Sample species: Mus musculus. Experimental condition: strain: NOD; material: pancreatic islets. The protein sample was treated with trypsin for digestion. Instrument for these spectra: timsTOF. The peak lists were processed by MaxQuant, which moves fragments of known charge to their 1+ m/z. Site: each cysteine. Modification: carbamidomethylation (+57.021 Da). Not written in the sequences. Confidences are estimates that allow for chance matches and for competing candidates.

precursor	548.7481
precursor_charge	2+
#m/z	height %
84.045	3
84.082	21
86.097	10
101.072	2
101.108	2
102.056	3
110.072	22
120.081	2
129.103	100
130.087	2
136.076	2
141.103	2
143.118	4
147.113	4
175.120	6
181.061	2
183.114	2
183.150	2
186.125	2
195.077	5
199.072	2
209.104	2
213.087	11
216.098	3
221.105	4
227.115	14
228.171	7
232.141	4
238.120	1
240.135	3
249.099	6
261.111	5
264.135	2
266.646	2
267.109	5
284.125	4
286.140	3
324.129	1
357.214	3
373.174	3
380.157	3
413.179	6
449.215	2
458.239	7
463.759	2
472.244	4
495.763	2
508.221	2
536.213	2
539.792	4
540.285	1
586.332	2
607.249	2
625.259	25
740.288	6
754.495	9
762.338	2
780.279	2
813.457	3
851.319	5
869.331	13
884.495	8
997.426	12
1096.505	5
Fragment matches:
227.115  y2+
413.179  y4+
625.259  y6+
740.288  y7+
869.331  y8+
997.426  y9+
228.171  b2+
357.214  b3+
472.244  b4+
209.104  y2-H2O+
607.249  y6-H2O+
851.319  y8-H2O+
324.129  internal GEH
373.174  internal KED
536.213  internal PDGEH
84.045  immonium E-H2O
84.082  immonium K-NH3
101.108  immonium K
102.056  immonium E
110.072  immonium H
Match: VKEDPDGEHA (confidence 99%)
Modifications: none
Monoisotopic mass: 1095.4833 Da
Error: -1.5 ppm
Intensity explained: 38%
Backbone bonds with an ion: 6 of 9
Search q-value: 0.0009
Neutral mass: 1095.482 Da
Stretches of unproven order: P5-D6, G7-E8, H9-A10